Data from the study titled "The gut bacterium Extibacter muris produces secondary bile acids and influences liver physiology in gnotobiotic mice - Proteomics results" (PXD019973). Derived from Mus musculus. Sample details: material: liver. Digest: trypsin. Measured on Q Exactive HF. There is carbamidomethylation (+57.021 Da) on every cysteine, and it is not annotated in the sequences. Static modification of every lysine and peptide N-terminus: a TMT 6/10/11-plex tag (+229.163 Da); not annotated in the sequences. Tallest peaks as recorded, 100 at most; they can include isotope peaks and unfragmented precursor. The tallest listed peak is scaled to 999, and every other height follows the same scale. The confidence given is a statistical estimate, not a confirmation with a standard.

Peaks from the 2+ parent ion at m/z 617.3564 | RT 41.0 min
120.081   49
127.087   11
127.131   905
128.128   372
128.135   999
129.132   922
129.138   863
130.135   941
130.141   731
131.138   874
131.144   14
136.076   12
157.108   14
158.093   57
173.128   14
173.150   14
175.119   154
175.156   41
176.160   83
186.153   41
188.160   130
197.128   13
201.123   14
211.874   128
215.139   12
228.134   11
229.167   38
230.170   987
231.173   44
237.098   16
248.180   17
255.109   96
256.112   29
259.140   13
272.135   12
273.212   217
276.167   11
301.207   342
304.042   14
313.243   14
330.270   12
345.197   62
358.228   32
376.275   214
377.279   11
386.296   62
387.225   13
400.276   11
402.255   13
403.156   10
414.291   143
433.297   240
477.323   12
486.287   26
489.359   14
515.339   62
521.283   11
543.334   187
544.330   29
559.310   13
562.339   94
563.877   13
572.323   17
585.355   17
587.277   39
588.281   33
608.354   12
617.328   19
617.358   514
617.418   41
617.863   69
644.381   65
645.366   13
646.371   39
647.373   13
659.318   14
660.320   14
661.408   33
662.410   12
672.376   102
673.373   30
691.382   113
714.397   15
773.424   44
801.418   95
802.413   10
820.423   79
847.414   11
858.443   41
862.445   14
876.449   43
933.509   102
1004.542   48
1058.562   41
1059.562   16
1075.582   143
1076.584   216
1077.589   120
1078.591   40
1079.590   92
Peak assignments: 376.275 [y1 +K]; 433.297 [y2 +G]; 562.339 [y3 +E]; 691.382 [y4 +E]; 820.423 [y5 +E]; 933.509 [y6 +L]; 301.207 [b1 +A]; 414.291 [b2 +L]; 543.334 [b3 +E]; 672.376 [b4 +E]; 801.418 [b5 +E]; 858.443 [b6 +G]; 544.330 [y3-H2O]; 673.373 [y4-H2O]; 273.212 [a1]; 386.296 [a2]; 515.339 [a3]; 644.381 [a4]; 773.424 [a5]; 608.354 [p-H2O++]; 617.358 [p++]; 230.170 [cleaved tag]; 127.131 [tag reporter]; 128.128 [tag reporter]; 128.135 [tag reporter]; 129.132 [tag reporter]; 129.138 [tag reporter]; 130.135 [tag reporter]; 130.141 [tag reporter]; 131.138 [tag reporter]; 131.144 [tag reporter]; 231.173 [cleaved tag isotope]; 377.279 [y1 isotope]; 617.863 [p++ isotope]
Call: ALEEEGK (99%)
Molecular formula: C48[13C]8H94N10[15N]2O18; Calculated monoisotopic mass: 1232.7018 Da; Matched intensity: 81%; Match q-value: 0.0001; Organism: Mus musculus; Neutral mass: 1232.698 Da; Stretches of unproven order: none